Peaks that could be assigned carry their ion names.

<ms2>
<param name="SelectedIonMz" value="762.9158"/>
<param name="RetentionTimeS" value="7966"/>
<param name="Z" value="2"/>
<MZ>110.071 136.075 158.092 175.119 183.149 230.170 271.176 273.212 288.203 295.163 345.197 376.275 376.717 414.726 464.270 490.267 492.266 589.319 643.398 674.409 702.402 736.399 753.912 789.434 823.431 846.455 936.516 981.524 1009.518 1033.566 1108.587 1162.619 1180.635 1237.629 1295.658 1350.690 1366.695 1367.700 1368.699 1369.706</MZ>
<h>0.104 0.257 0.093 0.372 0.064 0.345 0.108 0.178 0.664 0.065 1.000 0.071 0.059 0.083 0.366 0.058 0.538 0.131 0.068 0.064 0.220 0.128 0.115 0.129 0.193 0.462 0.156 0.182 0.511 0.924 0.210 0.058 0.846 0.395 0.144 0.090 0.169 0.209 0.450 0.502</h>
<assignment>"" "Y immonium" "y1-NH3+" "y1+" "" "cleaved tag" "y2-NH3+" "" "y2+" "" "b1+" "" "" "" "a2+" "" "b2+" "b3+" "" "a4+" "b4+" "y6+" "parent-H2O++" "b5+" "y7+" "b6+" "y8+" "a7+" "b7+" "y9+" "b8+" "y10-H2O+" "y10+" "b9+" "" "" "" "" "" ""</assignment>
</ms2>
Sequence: [TMT6plex]-DFPLSGYVELR
Probability correct: 0.99
Modifications: a TMT 6/10/11-plex tag on the N-terminus; Molecular formula: C68[13C]4H110N15[15N]O20; Explained intensity: 79%; Backbone bonds with an ion: 10 of 10; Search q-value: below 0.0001; Taxon: Felis catus; Measured neutral mass: 1523.817 Da; Residues whose order the peaks leave open: none

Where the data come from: The sample material stems from Felis catus. Sample conditions: material: kidney medulla. The proteins had been digested by trypsin. Measurements were performed with Orbitrap Fusion Lumos as the instrument.